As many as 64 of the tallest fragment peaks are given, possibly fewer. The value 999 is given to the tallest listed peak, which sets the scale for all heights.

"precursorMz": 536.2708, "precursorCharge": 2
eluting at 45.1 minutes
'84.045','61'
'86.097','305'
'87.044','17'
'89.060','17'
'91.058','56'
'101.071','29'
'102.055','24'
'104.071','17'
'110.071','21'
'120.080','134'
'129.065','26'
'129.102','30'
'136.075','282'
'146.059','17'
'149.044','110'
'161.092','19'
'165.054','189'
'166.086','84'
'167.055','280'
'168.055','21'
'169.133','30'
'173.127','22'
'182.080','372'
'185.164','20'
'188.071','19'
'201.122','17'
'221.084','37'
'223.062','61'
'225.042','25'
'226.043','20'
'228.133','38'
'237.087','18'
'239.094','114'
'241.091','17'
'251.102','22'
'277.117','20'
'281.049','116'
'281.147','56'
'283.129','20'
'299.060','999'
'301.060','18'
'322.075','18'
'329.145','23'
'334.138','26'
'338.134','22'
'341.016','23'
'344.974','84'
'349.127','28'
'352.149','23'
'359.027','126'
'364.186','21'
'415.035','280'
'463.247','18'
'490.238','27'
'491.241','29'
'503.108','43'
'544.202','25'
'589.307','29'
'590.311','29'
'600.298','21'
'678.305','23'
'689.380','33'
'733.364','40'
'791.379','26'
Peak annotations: E-H2O immonium at 84.05, L/I immonium at 86.10, Q immonium at 101.07, E immonium at 102.06, Y immonium at 136.08, y1 at 182.08, b2 at 228.13, y2 at 281.15, internal QAE at 329.15, internal SYL at 364.19, internal SYLV at 463.25, b6 at 678.31
First choice: VQAESYLVY
Probability: 0.99
Modified residues: none | Elemental formula: C50H74N10O16 | Precursor error: -1.3 ppm | Bonds covered: 4 of 8 | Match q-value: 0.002 | Source protein: Constitutive coactivator of peroxisome proliferator-activated receptor gamma (FAM120B, Q96EK7) | Protein's organism: Homo sapiens

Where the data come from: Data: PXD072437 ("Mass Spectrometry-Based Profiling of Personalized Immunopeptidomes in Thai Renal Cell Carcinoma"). Source organism: Homo sapiens. Sample conditions: material: kidney tumour tissue; clinical group: renal cell carcinoma; extract: HLA class I immunopeptides (W6/32 immunoprecipitation); fraction: 3. The samples were not digested with a protease. Acquisition was done on Q Exactive HF.